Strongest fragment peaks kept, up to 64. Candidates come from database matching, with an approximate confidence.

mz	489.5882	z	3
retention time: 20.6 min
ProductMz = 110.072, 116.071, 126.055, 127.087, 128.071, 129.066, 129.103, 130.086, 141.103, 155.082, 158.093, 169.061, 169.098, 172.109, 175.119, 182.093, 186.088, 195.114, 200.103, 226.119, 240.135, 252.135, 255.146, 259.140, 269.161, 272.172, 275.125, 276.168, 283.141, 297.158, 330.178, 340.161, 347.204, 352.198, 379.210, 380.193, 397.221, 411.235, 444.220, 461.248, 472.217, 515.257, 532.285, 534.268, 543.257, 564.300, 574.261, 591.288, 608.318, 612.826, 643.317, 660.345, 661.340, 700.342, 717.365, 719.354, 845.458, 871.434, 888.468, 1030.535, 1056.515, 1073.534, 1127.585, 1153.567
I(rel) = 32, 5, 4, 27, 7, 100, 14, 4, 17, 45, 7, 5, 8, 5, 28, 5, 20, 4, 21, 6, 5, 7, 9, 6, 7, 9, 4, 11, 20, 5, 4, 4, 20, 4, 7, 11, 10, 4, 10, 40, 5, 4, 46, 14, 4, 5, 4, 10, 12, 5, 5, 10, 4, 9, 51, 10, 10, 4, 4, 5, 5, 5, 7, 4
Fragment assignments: no assignments
Interpretation: unidentified

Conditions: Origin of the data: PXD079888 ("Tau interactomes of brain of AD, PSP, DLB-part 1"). This one is from Homo sapiens. Conditions of this sample: material: postmortem brain; clinical group: dementia with Lewy bodies; treatment: pull-down with T18 anti-misfolded tau antibody. Digestion: trypsin. MS instrument: Q Exactive | fragmentation: HCD.